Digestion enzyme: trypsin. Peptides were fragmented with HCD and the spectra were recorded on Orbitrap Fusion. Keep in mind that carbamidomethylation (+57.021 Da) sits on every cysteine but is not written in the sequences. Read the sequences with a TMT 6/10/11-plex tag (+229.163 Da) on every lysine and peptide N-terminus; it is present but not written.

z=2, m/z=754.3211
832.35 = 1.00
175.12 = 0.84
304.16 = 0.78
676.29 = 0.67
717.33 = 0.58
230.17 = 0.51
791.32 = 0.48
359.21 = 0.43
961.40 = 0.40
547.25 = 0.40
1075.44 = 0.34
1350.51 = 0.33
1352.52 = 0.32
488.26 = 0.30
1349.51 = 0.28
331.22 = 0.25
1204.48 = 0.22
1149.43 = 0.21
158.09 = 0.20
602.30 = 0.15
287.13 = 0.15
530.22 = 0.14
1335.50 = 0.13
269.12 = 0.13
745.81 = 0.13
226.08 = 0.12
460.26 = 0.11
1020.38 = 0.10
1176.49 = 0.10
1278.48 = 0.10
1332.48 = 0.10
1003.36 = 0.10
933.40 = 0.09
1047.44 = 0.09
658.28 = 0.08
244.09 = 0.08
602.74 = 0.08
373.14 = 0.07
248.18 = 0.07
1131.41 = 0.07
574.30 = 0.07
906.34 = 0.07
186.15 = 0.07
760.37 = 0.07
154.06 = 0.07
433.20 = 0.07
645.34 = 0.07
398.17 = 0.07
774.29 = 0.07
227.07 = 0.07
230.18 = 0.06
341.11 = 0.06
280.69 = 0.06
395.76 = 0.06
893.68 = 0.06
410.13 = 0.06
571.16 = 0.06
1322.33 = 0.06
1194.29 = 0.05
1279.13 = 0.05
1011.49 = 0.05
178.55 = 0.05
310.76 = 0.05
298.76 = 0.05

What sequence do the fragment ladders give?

With a charge of 2+, the precursor at m/z 754.3211 amounts to 1506.628 Da as a neutral molecule.

Here is the y series, read from the C-terminus and starting from water plus a proton (19.018):
y1 175.12: +156.10 = R
y2 304.16: +129.04 = E
y3 433.20: +129.04 = E
y4 547.25: +114.05 = N
y5 676.29: +129.04 = E
y6 791.32: +115.03 = D
y7 906.34: +115.02 = D
y8 1020.38: +114.04 = N
y9 1149.43: +129.05 = E
Difference between MH+ and the last y ion: 358.20 = E with the terminal +229.16

The b series is read from the N-terminus and starts from a proton (1.007):
b1 359.21: +358.20 = E with the terminal +229.16
b2 488.26: +129.05 = E
b3 602.30: +114.04 = N
b4 717.33: +115.03 = D
b5 832.35: +115.02 = D
b6 961.40: +129.05 = E
b7 1075.44: +114.04 = N
b8 1204.48: +129.04 = E
Last b -> MH+ - H2O (whole peptide): 285.14 = a gap that could be E + R, or V + W

The matched sequence, EENDDENEER, has a theoretical mass of 1506.627 Da.

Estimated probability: 99%
What each peak is:
158.09 y1-NH3+
175.12 y1+
226.08 int. EN-H2O
230.17 tag ion
244.09 int. EN
287.13 y2-NH3+
304.16 y2+
331.22 a1+
359.21 b1+
373.14 int. ENE
433.20 y3+
460.26 a2+
488.26 b2+
530.22 y4-NH3+
547.25 y4+
574.30 a3+
602.30 b3+
658.28 y5-H2O+
676.29 y5+
717.33 b4+
745.81 parent-NH3++
774.29 y6-NH3+
791.32 y6+
832.35 b5+
906.34 y7+
933.40 a6+
961.40 b6+
1003.36 y8-NH3+
1020.38 y8+
1047.44 a7+
1075.44 b7+
1131.41 y9-H2O+
1149.43 y9+
1176.49 a8+
1204.48 b8+